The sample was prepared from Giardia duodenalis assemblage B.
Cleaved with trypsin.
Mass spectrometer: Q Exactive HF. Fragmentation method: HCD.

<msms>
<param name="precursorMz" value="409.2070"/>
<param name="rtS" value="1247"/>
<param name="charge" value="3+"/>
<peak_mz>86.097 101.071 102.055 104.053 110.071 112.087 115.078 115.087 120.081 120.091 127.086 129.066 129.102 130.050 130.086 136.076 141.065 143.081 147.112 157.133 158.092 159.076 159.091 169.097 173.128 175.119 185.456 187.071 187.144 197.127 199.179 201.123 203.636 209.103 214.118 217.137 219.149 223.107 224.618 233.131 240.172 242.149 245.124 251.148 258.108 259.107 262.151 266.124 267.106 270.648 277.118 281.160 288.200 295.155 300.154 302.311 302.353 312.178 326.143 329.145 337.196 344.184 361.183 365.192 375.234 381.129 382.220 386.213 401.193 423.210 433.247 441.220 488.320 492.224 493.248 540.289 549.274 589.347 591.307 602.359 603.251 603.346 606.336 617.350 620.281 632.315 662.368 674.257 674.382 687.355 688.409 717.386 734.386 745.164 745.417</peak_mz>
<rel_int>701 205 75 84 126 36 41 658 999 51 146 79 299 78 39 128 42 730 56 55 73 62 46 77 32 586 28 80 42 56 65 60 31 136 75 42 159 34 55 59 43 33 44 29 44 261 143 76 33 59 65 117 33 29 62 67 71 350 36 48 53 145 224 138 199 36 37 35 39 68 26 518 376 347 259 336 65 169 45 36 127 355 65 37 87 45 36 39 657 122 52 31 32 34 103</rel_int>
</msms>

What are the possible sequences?
AHGVQLQMGER (prob. 0.99)

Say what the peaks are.
86.097 [imm L/I] | 101.071 [imm Q] | 102.055 [imm E] | 104.053 [imm M] | 110.071 [imm H] | 112.087 [imm R-NH3] | 158.092 [y1-NH3+] | 175.119 [y1+] | 209.103 [b2+] | 266.124 [b3+] | 295.155 [b6-NH3++] | 337.196 [a4+] | 361.183 [y3+] | 365.192 [b4+] | 492.224 [y4+] | 493.248 [b5+] | 603.251 [y5-NH3+] | 606.336 [b6+] | 620.281 [y5+] | 734.386 [b7+]